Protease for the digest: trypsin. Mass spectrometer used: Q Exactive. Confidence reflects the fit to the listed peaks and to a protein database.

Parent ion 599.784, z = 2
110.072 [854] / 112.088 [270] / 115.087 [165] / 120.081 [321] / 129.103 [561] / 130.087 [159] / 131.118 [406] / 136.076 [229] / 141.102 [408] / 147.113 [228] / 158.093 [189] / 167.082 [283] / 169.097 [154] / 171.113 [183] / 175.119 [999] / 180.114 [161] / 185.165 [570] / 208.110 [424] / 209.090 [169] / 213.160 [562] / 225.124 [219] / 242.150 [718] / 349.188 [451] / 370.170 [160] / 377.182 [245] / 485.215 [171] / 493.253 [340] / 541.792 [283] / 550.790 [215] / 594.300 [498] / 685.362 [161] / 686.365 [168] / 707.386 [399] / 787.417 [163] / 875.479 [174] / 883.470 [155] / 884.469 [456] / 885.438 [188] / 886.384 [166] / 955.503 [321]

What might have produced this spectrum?
QPS[Phospho]VLTGFGGR, high, 99%

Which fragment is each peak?
112.088: imm. R-NH3, 120.081: imm. F, 158.093: y(1)-NH3, 175.119: y(1), 208.110: b(2)-H2O, 209.090: b(2)-NH3, 493.253: y(5), 550.790: p-H3PO4++, 594.300: y(6), 707.386: y(7), 875.479: y(9)-H3PO4